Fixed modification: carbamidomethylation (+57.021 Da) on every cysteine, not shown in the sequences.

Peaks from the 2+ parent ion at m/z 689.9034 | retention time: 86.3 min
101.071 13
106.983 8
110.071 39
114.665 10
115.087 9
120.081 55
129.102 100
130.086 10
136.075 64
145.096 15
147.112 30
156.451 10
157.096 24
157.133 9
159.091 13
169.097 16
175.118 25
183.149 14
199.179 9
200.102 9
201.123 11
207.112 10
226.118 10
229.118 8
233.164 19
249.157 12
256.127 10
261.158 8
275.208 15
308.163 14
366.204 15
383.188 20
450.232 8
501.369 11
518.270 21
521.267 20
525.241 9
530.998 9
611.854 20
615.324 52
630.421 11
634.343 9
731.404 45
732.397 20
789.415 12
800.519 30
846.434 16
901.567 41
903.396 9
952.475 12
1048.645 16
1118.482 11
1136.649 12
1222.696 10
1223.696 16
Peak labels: 147.11 y1, 275.21 y2, 501.37 y4, 630.42 y5, 800.52 y7, 901.57 y8, 1048.65 y9, 1222.70 y11, 611.85 y11(2+), 157.10 b2, 130.09 y1-NH3, 226.12 b3-H2O, 129.10 a2, 120.08 imm. F
Putative IDs:
1) GVSSFTGLELLKK (99%)
Modified residues: none
Monoisotopic mass: 1377.7868 Da
Precursor mass error: +4.0 ppm
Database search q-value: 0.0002
Residues whose order the peaks leave open: G1-V2, G7-L8

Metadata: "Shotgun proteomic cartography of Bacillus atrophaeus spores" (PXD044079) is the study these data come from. Species sampled: Bacillus atrophaeus ATCC 9372. Proteins were subjected to digestion with trypsin. Spectra from Q Exactive HF.